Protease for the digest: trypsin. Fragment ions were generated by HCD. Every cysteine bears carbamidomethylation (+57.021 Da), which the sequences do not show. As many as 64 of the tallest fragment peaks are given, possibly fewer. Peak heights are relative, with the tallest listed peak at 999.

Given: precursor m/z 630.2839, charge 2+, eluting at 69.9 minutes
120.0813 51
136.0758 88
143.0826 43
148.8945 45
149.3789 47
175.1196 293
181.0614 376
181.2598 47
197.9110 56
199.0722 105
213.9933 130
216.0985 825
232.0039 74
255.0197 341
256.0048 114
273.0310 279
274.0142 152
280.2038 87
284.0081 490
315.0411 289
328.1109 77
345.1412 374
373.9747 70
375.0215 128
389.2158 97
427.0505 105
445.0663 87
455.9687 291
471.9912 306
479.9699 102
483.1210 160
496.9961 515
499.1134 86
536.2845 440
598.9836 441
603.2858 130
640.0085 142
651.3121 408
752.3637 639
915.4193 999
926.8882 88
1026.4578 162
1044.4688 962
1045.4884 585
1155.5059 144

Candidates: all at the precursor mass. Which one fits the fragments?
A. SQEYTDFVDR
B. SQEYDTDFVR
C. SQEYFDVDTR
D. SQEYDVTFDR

Option A: SQEYTDFVDR. Matches among the b and y ions: 9 for A, 7 for B, 6 for C and 6 for D.

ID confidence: 0.99
Assigned peaks: 175.1196 y1, 389.2158 y3, 536.2845 y4, 651.3121 y5, 752.3637 y6, 915.4193 y7, 1044.4688 y8, 216.0985 b2, 345.1412 b3, 1026.4578 y8-H2O, 1155.5059 y9-NH3, 199.0722 b2-NH3, 120.0813 F immonium, 136.0758 Y immonium